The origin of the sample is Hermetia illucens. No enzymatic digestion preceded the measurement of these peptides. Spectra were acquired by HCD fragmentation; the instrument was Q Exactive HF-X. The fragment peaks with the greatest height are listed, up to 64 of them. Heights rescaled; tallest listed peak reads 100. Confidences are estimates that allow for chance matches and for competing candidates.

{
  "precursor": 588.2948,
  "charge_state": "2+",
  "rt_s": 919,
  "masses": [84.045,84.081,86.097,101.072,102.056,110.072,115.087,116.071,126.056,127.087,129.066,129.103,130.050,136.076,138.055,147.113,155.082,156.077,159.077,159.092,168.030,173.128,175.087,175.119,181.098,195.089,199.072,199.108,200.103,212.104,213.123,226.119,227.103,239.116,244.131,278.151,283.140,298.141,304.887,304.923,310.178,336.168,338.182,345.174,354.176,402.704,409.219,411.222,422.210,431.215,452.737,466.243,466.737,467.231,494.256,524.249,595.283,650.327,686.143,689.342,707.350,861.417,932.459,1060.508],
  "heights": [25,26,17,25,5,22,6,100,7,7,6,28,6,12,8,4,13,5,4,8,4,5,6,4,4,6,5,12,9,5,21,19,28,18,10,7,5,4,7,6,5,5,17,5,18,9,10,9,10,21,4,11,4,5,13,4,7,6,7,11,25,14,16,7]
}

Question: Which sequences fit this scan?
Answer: THVAGPSGPGAQP 99%

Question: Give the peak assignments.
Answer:
Imm-Q-NH3	84.045
Imm-Q	101.072
Imm-H	110.072
y1	116.071
int. GP-CO	127.087
int. AG	129.066
int. GP	155.082
int. AQ	200.103
int. GPG	212.104
y2-H2O	226.119
y2-NH3	227.103
b2	239.116
y2	244.131
int. GPGA	283.140
y3-NH3	298.141
b3	338.182
b8-H2O^2	345.174
b8^2	354.176
b9^2	402.704
b4	409.219
b10-H2O^2	422.210
b10^2	431.215
b5	466.243
b11^2	466.737
y7-H2O	595.283
b7	650.327
b8-H2O	689.342
b8	707.350
b10	861.417
b11	932.459
b12	1060.508